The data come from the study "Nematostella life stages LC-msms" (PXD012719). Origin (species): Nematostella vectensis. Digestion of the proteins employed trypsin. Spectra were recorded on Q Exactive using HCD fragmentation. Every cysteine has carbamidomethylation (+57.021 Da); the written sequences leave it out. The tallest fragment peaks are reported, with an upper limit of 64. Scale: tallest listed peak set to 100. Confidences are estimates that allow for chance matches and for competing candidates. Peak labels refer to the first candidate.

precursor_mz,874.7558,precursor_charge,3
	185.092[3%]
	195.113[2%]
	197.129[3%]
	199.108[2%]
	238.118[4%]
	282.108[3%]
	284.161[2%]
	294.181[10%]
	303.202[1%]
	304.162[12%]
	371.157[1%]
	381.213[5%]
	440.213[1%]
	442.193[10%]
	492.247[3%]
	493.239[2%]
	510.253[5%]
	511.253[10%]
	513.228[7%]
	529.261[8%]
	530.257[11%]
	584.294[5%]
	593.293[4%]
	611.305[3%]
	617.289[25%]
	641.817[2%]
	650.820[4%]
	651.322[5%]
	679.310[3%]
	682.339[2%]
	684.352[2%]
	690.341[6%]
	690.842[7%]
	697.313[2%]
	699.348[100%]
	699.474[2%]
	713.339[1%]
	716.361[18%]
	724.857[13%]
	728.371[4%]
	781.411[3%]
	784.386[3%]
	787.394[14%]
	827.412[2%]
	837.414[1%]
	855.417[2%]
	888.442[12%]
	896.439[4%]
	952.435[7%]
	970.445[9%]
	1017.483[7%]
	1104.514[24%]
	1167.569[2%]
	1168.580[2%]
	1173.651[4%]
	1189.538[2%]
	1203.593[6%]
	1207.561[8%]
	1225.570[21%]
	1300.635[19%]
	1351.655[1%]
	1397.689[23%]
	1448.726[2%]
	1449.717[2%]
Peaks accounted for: y2 +ER at 304.162, y4 +PE at 530.257, y5 +S at 617.289, y6 +V at 716.361, y7 +A at 787.394, y8 +T at 888.442, y9 +E at 1017.483, y10 +S at 1104.514, y11 +V at 1203.593, y12 +P at 1300.635, y12²⁺ at 650.820, y13 +P at 1397.689, y13²⁺ at 699.348, b5 at 529.261, b8 +PTQ at 855.417, b9 +D at 970.445, b12 +PSA at 1225.570, y4-NH3 at 513.228, y11-H2O²⁺ at 593.293, y12-H2O²⁺ at 641.817, y13-H2O²⁺ at 690.341, b4-H2O at 440.213, b5-H2O at 511.253, b8-H2O at 837.414, b9-H2O at 952.435, b12-H2O at 1207.561, internal-PS at 185.092, internal-PP at 195.113, internal-PV at 197.129, internal-PT at 199.108, internal-PVS at 284.161, internal-PPV at 294.181, internal-DPSA at 371.157, internal-PPVS at 381.213, internal-PTQD at 442.193, internal-PPVSE at 510.253, internal-PPVSET at 611.305, y12²⁺ M+1 at 651.322, y13-H2O²⁺ M+1 at 690.842
Putative peptide: EAEKAPTQDPSAPPVSETAVSPEER
Chance of being right: 99%
Mods: none | Formula: C110H176N30O44 | Precursor error: -0.0 ppm | Matched intensity: 85% | Backbone bonds with an ion: 14 of 24 | Protein match: Uncharacterized protein (NEMVEDRAFT_v1g248893, A7TCV6) | Position in protein: 114-138